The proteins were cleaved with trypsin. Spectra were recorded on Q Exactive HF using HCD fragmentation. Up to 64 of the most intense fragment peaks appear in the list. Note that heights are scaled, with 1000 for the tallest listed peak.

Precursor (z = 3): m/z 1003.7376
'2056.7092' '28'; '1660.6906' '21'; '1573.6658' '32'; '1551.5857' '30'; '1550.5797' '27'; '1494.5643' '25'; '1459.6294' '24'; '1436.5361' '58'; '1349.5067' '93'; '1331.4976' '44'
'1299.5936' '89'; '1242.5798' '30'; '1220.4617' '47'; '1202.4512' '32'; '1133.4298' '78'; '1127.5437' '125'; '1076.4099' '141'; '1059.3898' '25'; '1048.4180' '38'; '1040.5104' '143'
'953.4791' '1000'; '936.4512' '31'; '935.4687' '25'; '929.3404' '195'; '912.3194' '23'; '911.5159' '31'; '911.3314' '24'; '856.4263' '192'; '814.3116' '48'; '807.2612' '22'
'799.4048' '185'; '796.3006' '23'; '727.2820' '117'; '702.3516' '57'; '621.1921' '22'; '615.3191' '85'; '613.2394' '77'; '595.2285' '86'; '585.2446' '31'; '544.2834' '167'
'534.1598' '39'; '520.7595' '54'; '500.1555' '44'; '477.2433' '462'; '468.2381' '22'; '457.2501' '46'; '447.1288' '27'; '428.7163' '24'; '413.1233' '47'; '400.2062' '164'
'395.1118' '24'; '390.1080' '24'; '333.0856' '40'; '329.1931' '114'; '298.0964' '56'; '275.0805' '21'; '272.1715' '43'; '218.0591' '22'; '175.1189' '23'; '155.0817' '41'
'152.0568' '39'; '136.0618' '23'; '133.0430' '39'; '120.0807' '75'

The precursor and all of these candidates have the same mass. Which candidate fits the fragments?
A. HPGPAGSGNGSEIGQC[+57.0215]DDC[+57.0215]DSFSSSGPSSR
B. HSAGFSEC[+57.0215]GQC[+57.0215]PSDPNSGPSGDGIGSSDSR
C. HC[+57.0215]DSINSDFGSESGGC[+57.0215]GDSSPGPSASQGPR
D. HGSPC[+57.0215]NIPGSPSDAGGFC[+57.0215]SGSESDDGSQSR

Choice C (HC[+57.0215]DSINSDFGSESGGC[+57.0215]GDSSPGPSASQGPR). Match counts for b and y ions: 1 for A, 1 for B, 35 for C and 2 for D.

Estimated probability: 99%
Matched peaks: y10 = 953.4791 | y10^2 = 477.2433 | b8 = 929.3404 | y9 = 856.4263 | y8 = 799.4048 | y5 = 544.2834 | y8^2 = 400.2062 | y11 = 1040.5104 | b9 = 1076.4099 | y12 = 1127.5437 | b6 = 727.2820 | y3 = 329.1931 | b12 = 1349.5067 | y14 = 1299.5936 | b5-H2O = 595.2285 | y6 = 615.3191 | b10 = 1133.4298 | b5 = 613.2394 | imm. F = 120.0807 | b13 = 1436.5361 | y7 = 702.3516 | b2 = 298.0964 | y11^2 = 520.7595 | b7 = 814.3116 | b11 = 1220.4617 | b3 = 413.1233 | y4 = 457.2501 | b12-H2O = 1331.4976 | b4 = 500.1555 | y2 = 272.1715 | int. PG = 155.0817 | int. C[+57.0215]GD = 333.0856 | imm. C(cam) = 133.0430 | a9 = 1048.4180 | y17 = 1573.6658 | b11-H2O = 1202.4512 | a5 = 585.2446 | y10-NH3 = 936.4512 | b15 M+1 = 1551.5857 | y13 = 1242.5798 | b20 = 2056.7092 | b15 = 1550.5797 | y10-H2O = 935.4687 | b9-NH3 = 1059.3898 | int. GC[+57.0215]GD = 390.1080 | y9^2 = 428.7163 | y15 = 1459.6294 | b8-H2O = 911.3314 | b3-H2O = 395.1118 | b8-NH3 = 912.3194 | y1 = 175.1189 | b7-H2O = 796.3006 | int. GC[+57.0215] = 218.0591 | y10-H2O^2 = 468.2381 | y18 = 1660.6906 | int. GGC[+57.0215] = 275.0805